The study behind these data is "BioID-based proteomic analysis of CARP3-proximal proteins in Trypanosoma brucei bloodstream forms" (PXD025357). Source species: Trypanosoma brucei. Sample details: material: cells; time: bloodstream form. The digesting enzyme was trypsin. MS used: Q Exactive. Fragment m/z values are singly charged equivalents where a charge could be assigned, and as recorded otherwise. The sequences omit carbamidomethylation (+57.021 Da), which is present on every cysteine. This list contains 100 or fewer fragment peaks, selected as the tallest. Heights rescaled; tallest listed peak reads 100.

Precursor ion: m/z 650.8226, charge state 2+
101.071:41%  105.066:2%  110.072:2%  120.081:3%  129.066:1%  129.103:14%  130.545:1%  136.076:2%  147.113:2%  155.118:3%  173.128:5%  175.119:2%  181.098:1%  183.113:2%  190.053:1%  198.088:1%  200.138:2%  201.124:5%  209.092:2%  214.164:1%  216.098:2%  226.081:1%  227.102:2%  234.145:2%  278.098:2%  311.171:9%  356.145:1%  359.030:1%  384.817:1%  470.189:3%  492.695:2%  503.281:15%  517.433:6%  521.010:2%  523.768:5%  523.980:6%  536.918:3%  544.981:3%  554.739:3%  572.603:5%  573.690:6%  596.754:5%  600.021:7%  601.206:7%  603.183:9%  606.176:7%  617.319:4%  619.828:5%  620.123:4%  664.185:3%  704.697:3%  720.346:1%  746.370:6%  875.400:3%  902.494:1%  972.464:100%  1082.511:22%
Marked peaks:
y1 +K	147.11
y2 +S	234.15
y5 +PTA	503.28
y6 +N	617.32
y7 +E	746.37
y8 +E	875.40
y9 +P	972.46
b2 +LS	201.12
y1-H2O	129.10
y10-H2O	1082.51
b2-H2O	183.11
b3-H2O	311.17
a2	173.13
internal SQ-H2O	198.09
internal PE-H2O	209.09
internal SQ	216.10
internal PE	227.10
internal PEE	356.15
internal PEEN	470.19
imm(Q)	101.07
Hits: {"LSQPEENPTASK": "99%"}
Calculated mass: 1299.6307 Da; Precursor error: -0.0 ppm; Neutral mass: 1299.631 Da